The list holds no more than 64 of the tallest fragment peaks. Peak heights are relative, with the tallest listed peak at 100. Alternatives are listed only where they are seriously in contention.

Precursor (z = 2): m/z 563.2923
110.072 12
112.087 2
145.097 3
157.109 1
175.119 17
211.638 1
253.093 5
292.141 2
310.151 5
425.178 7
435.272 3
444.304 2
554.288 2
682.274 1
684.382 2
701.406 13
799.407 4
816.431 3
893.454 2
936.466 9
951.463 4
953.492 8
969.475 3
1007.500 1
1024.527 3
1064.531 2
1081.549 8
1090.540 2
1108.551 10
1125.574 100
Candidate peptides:
1. TAHDQELRR (confidence 0.99)
Modifications: none; Molecular formula: C45H76N18O16; Monoisotopic mass: 1124.5687 Da; Share of listed intensity explained: 87%; Observed mass: 1124.570 Da
Fragment annotation: 175.119 [y1 +R]; 444.304 [y3 +LR]; 701.406 [y5 +QE]; 816.431 [y6 +D]; 953.492 [y7 +H]; 1024.527 [y8 +A]; 310.151 [b3 +TAH]; 425.178 [b4 +D]; 682.274 [b6 +QE]; 951.463 [b8 +LR]; 157.109 [y1-H2O]; 684.382 [y5-NH3]; 799.407 [y6-NH3]; 936.466 [y7-NH3]; 1007.500 [y8-NH3]; 292.141 [b3-H2O]; 145.097 [a2]; 554.288 [prec-H2O^2]; 1125.574 [prec]; 253.093 [int HD]; 110.072 [imm. H]; 112.087 [imm. R-NH3]

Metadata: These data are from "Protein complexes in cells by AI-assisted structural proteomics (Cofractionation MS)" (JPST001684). The specimen is from Bacillus subtilis subsp. subtilis str. 168. Sample conditions: strain: 168. The digestion used trypsin. The mass spectrometer used for acquisition was Q Exactive.